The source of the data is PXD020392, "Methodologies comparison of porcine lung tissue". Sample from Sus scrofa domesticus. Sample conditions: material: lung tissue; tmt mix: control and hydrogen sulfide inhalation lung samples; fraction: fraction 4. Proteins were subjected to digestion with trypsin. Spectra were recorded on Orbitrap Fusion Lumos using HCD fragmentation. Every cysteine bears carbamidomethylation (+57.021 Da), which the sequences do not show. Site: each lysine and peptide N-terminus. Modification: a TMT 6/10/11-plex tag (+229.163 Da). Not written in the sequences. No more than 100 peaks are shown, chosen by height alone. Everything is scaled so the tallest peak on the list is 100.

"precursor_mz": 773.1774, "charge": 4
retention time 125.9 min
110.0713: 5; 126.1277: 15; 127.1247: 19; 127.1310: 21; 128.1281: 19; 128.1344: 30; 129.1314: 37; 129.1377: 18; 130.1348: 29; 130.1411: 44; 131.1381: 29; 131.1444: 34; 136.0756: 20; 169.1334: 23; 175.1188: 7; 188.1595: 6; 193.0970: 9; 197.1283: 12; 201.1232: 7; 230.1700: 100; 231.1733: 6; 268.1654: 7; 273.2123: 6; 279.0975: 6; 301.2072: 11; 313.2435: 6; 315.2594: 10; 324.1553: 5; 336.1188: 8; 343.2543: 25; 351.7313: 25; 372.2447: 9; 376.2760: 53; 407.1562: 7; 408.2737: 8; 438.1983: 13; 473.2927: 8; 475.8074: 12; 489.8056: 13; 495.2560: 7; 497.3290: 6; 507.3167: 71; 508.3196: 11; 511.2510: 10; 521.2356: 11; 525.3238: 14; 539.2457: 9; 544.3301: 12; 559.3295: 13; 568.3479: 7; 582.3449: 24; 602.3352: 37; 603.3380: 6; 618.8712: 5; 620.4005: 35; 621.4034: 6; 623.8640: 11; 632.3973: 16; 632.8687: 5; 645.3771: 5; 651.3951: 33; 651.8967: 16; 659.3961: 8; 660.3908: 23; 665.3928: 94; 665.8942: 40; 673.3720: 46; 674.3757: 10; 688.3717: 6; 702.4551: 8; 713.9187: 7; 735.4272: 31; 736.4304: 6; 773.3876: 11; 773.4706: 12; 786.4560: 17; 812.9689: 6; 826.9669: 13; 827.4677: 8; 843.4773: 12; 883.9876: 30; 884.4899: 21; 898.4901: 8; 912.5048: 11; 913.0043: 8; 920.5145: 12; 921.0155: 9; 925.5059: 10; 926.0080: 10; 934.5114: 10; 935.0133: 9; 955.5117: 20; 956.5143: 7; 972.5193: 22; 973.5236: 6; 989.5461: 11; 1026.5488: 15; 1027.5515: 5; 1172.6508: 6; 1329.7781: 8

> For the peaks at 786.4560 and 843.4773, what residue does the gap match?
With a residue mass of 57.0215, glycine (G) matches the gap of 57.0213.

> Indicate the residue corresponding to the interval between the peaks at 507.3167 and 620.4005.
The peaks are 113.0838 apart, matching leucine or isoleucine (L/I) with residue mass 113.0841.

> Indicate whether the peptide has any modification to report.
No modifications to list.

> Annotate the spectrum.
- 126.13: reporter ion
- 127.12: reporter ion
- 127.13: reporter ion
- 128.13: reporter ion
- 128.13: reporter ion
- 129.13: reporter ion
- 129.14: reporter ion
- 130.13: reporter ion
- 130.14: reporter ion
- 131.14: reporter ion
- 131.14: reporter ion
- 136.08: Y immonium
- 169.13: PV-CO internal
- 197.13: PV internal
- 230.17: whole tag
- 231.17: whole tag 13C
- 268.17: PVA internal
- 273.21: a1
- 279.10: YD internal
- 301.21: b1
- 324.16: PPE internal
- 336.12: GYD internal
- 372.24: b2
- 376.28: y1
- 407.16: AGYD internal
- 438.20: PPEN internal
- 473.29: b3
- 507.32: y2
- 508.32: y2 13C
- 539.25: PPENT internal
- 544.33: GEK internal
- 602.34: b4
- 603.34: b4 13C
- 620.40: y3
- 621.40: y3 13C
- 645.38: a5
- 665.39: b9++
- 665.89: b9++ 13C
- 673.37: b5
- 674.38: b5 13C
- 713.92: b10++
- 735.43: y4
- 736.43: y4 13C
- 786.46: b6
- 826.97: b12++
- 827.47: b12++ 13C
- 843.48: b7
- 883.99: b13++
- 884.49: b13++ 13C
- 898.49: y5
- 925.51: b14-H2O++
- 926.01: b14-H2O++ 13C
- 934.51: b14++
- 935.01: b14++ 13C
- 955.51: y6
- 956.51: y6 13C
- 972.52: b8
- 973.52: b8 13C
- 1026.55: y7
- 1027.55: y7 13C
- 1329.78: b9

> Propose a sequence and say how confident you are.
AATEALGEKPPENTPVAGYDIMK
Reliability: almost certain, 99%

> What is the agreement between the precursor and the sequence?
Calculation gives m/z 773.1754, hence an error of +2.6 ppm.